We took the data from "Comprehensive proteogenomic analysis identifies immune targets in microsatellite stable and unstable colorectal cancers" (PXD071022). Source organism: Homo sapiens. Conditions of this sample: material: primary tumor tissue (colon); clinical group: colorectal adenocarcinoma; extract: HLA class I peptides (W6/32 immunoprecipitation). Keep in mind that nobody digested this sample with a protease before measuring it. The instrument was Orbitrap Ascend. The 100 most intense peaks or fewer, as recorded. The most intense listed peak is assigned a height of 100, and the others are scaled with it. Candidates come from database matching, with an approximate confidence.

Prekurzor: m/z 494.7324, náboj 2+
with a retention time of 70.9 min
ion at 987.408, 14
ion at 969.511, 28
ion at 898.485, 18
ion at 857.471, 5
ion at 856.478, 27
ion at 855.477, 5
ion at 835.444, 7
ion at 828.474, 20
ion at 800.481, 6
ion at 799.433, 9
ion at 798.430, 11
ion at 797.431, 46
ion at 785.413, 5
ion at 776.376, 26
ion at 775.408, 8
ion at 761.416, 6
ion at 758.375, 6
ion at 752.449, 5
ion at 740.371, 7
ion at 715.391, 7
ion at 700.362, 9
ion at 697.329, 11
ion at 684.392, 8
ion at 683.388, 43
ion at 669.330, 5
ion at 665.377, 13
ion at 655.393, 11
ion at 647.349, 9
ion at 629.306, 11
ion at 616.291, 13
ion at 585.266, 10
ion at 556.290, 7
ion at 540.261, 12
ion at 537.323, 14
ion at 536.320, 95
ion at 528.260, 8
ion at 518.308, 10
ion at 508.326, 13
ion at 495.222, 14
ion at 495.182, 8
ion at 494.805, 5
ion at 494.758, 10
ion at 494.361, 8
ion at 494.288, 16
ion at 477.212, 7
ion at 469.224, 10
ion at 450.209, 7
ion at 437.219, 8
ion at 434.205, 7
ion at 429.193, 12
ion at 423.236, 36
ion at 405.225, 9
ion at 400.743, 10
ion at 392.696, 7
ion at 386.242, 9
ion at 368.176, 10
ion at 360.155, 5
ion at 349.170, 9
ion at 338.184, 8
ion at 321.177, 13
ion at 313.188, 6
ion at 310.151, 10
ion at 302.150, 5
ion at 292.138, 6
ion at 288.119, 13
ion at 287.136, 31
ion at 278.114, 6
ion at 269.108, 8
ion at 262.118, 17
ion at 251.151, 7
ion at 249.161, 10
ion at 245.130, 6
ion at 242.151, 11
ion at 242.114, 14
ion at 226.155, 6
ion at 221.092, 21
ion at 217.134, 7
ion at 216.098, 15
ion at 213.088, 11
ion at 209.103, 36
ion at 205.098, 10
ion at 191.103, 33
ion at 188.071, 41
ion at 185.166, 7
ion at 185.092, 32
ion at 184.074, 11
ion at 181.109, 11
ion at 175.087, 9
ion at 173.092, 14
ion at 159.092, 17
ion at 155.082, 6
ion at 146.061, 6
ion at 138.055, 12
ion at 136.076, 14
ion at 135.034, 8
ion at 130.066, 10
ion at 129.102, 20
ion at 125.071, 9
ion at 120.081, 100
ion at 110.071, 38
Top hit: DPFTVHMAA
Confidence: 99%
PTMs: none
Theoretical neutral mass: 987.4484 Da
Precursor error: +1.9 ppm
Matched intensity: 21%
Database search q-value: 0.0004
Organism: Homo sapiens
Precursor neutral mass: 987.450 Da
Residues whose order the peaks leave open: M7-A8
Matched peaks: 120.081: F immonium, 110.071: H immonium, 185.092: a2, 776.376: y7, 429.193: y4, 629.306: y6, 697.329: b6, 213.088: b2, 469.224: internal TVHM, 368.176: internal VHM, 349.170: b6^2, 338.184: internal TVH, 528.260: y5, 437.219: y8^2, 450.209: b8^2, 758.375: y7-H2O, 360.155: b3
Probably mixed in: HATLLFNTA [z=2] - 191.103: y2, 209.103: b2, 310.151: b3, 423.236: b4, 536.320: b5, 683.388: b6, 797.431: b7, 898.485: b8